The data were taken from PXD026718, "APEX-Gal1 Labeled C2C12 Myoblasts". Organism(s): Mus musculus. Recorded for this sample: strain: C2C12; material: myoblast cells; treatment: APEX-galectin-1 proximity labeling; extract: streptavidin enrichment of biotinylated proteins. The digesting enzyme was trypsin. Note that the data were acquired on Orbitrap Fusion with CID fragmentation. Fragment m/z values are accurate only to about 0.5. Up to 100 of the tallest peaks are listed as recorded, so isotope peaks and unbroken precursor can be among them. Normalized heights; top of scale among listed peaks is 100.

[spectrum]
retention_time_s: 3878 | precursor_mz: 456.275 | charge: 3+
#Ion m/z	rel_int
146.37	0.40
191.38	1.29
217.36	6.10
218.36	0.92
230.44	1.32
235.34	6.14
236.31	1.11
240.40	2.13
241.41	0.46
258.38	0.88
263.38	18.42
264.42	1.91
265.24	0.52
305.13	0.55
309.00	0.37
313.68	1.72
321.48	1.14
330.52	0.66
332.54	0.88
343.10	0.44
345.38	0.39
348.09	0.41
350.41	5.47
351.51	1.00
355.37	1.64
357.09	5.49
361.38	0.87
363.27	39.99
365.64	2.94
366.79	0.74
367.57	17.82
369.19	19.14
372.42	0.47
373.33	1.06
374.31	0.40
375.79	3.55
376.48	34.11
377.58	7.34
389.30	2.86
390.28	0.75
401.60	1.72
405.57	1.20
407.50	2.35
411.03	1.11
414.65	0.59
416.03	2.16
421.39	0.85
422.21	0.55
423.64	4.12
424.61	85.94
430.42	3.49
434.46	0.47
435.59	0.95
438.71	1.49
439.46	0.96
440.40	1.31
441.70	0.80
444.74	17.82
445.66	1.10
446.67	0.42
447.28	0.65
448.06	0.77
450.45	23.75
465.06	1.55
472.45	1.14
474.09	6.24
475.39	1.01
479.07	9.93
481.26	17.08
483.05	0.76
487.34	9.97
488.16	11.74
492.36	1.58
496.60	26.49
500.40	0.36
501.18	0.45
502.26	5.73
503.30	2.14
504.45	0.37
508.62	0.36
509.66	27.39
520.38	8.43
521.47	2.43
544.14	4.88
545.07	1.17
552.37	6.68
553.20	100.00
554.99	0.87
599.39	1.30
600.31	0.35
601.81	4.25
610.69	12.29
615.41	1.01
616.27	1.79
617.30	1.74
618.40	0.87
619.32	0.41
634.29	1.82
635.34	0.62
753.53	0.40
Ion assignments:
376.48	y1
367.57	y2²⁺
424.61	y3²⁺
481.26	y4²⁺
509.66	y5²⁺
553.20	y6²⁺
369.19	y6³⁺
610.69	y7²⁺
263.38	b2
350.41	b3
520.38	b5
496.60	b7²⁺
363.27	y6-H2O³⁺
389.30	b4-H2O
235.34	a2
450.45	parent-H2O³⁺
351.51	b3 13C
377.58	y1 13C
390.28	b4-H2O 13C
521.47	b5 13C
Plausible peptides:
  FDSGLNK(+229.16)K(+229.16) (prob. 0.99)
Modified residues: a TMT 6/10/11-plex tag on K7 and a TMT 6/10/11-plex tag on K8 | Formula: C56[13C]8H105N13[15N]2O17 | From protein: Sodium/potassium-transporting ATPase subunit beta-3 (Atp1b3, P97370) | Protein's organism: Mus musculus | Neutral mass: 1365.803 Da | Order not shown by the fragments: none